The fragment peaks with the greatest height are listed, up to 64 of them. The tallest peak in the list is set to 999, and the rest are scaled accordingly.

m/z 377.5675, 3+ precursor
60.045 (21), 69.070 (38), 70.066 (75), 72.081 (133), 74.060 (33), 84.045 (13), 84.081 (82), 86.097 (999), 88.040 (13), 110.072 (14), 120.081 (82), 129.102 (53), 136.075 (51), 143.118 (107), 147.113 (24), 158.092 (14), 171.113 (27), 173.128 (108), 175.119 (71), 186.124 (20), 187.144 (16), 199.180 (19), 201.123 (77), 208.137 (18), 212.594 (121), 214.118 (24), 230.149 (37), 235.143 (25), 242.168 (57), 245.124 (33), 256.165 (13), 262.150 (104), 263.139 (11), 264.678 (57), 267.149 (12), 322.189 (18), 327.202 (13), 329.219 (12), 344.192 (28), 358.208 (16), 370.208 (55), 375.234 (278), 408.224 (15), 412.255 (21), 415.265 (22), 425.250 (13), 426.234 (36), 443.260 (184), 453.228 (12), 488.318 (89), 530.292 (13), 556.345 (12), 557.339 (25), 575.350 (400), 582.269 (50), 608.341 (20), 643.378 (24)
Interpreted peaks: imm L/I at 86.097, y5 at 575.350, y3 at 375.234, b4 at 443.260, imm V at 72.081, int(IS-28) at 173.128, y2 at 262.150, y4 at 488.318, imm K-17 at 84.081, int(IS) at 201.123, y1 at 175.119, b2 at 230.149, b4-17 at 426.234, y2-17 at 245.124, a1 at 74.060, b3 at 344.192, y5-18 at 557.339, int(NV) at 214.118, b6 at 643.378, a4 at 415.265, imm S at 60.045, int(NV-28) at 186.124, b6^2+ at 322.189, y3-17 at 358.208, y1-17 at 158.092, b4-18 at 425.250, int(NVI) at 327.202, b5 at 556.345
Rank 1: TKNVISLLSR
Chance of being right: 99%
Modifications: none
Calculated monoisotopic mass: 1129.6819 Da
Share of listed intensity explained: 74%
Source protein: glucan 1,3-beta-glucosidase (CNAG_02225, J9VV60)
Precursor neutral mass: 1129.681 Da

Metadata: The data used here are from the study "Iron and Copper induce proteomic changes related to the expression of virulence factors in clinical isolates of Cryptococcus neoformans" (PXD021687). The origin of the sample is Cryptococcus neoformans VNI. Sample conditions: strain: clinical isolate 2807 (VNI); material: cytoplasmic protein extract of yeast cells; medium: minimal medium. Proteins were proteolysed with trypsin. Instrument: Q Exactive HF.